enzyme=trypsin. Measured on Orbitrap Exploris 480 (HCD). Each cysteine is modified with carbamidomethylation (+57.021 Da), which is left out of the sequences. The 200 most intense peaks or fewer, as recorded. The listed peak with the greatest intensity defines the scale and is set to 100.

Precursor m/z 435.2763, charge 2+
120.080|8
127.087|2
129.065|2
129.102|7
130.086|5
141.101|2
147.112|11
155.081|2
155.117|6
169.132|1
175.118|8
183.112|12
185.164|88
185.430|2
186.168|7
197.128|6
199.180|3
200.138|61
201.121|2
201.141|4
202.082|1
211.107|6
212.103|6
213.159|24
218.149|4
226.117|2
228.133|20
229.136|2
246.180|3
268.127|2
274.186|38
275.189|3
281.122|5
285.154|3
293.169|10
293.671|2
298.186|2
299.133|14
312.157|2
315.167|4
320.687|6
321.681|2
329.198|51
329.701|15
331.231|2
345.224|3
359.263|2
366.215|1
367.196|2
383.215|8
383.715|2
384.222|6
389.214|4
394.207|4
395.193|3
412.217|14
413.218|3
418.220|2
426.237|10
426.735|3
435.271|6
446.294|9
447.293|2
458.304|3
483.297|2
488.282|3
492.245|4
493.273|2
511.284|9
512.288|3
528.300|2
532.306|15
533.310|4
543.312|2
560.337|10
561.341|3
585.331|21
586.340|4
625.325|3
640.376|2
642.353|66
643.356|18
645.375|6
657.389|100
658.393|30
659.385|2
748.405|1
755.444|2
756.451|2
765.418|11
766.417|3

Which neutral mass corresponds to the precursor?
868.538 Da, i.e. (m/z − 1.00728) × 2.

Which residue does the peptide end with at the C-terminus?
It is lysine (K).

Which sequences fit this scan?
LVPNSIVK (99%)

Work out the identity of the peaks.
y1-H2O: 129.102
y1-NH3: 130.086
y1: 147.112
internal VP-CO: 169.132
internal SI-H2O: 183.112
a2: 185.164
a2 13C: 186.168
internal VP: 197.128
internal SI: 201.121
internal NS: 202.082
internal PN: 212.103
b2: 213.159
y2: 246.180
internal PNS-H2O: 281.122
internal PNS: 299.133
internal NSI: 315.167
y6-NH3++: 320.687
y6++: 329.198
y6++ 13C: 329.701
y3: 359.263
internal PNSI: 412.217
internal PNSI 13C: 413.218
prec++: 435.271
y4: 446.294
y4 13C: 447.293
b5-H2O: 493.273
b5: 511.284
b5 13C: 512.288
y5-NH3: 543.312
y5: 560.337
y5 13C: 561.341
y6: 657.389
y6 13C: 658.393